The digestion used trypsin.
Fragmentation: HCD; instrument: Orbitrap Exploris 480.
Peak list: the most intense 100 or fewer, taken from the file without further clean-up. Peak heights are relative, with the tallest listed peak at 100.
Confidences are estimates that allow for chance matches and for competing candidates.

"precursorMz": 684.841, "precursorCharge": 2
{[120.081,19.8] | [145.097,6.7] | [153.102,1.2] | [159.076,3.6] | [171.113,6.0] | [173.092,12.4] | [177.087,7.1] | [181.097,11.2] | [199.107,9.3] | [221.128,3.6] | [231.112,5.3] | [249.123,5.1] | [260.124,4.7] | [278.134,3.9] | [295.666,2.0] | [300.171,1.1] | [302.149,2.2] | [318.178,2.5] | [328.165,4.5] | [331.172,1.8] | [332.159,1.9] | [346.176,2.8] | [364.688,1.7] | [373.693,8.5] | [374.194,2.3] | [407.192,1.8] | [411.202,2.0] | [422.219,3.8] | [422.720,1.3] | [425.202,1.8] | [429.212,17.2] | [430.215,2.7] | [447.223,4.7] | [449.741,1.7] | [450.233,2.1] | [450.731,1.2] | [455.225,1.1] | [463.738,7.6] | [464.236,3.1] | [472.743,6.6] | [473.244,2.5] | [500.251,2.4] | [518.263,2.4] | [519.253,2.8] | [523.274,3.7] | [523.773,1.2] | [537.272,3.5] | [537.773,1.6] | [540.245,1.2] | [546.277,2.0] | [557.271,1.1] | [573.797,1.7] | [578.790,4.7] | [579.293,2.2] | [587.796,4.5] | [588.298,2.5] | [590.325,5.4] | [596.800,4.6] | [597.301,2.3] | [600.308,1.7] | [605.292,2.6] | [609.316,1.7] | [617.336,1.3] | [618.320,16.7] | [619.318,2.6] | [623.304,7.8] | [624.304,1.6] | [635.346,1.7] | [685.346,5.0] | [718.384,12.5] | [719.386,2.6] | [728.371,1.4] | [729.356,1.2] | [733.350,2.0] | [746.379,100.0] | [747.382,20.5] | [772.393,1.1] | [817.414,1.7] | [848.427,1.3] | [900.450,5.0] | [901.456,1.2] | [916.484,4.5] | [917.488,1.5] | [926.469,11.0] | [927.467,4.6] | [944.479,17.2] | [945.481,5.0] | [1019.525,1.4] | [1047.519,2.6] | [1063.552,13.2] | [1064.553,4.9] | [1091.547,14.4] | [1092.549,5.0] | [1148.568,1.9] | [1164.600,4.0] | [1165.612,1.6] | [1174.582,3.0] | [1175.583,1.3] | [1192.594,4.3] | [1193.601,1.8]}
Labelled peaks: 120.081 is imm F; 145.097 is int(TA-CO); 159.076 is y2-H2O; 171.113 is int(PT-CO); 173.092 is int(TA); 177.087 is y2; 181.097 is int(PT-H2O); 199.107 is int(PT); 221.128 is int(TF-CO); 231.112 is int(TF-H2O); 249.123 is int(TF); 260.124 is y3-H2O; 278.134 is y3; 328.165 is int(PTF-H2O); 331.172 is b3; 346.176 is int(PTF); 364.688 is b7-H2O^2; 373.693 is b7^2; 374.194 is b7^2 13C; 407.192 is y4-H2O; 422.219 is b8^2; 422.720 is b8^2 13C; 425.202 is y4; 447.223 is int(PTFT); 463.738 is b9-H2O^2; 464.236 is b9-H2O^2 13C; 472.743 is b9^2; 473.244 is b9^2 13C; 518.263 is int(PTFTA); 519.253 is b5; 537.272 is b10-H2O^2; 537.773 is b10-H2O^2 13C; 546.277 is b10^2; 587.796 is b11-H2O^2; 588.298 is b11-H2O^2 13C; 590.325 is a6; 596.800 is b11^2; 597.301 is b11^2 13C; 600.308 is b6-H2O; 605.292 is y6-H2O; 618.320 is b6; 619.318 is b6 13C; 623.304 is y6; 624.304 is y6 13C; 718.384 is a7; 719.386 is a7 13C; 728.371 is b7-H2O; 729.356 is b7-NH3; 733.350 is y7-H2O; 746.379 is b7; 747.382 is b7 13C; 916.484 is a9; 917.488 is a9 13C; 926.469 is b9-H2O; 927.467 is b9-H2O 13C; 944.479 is b9; 945.481 is b9 13C; 1063.552 is a10; 1064.553 is a10 13C; 1091.547 is b10; 1092.549 is b10 13C; 1164.600 is a11; 1165.612 is a11 13C; 1174.582 is b11-H2O; 1175.583 is b11-H2O 13C; 1192.594 is b11; 1193.601 is b11 13C
Plausible peptides: {"SSRTSVQPTFTAS": "secure"}
Modified residues: none
Elemental formula: C57H93N17O22
Monoisotopic mass: 1367.6681 Da
Intensity explained: 85%
Bond coverage: 8 of 12
Observed mass: 1367.667 Da
Termini: one end was not made by the enzyme
Stretches of unproven order: S1-R3, T4-S5, A12-S13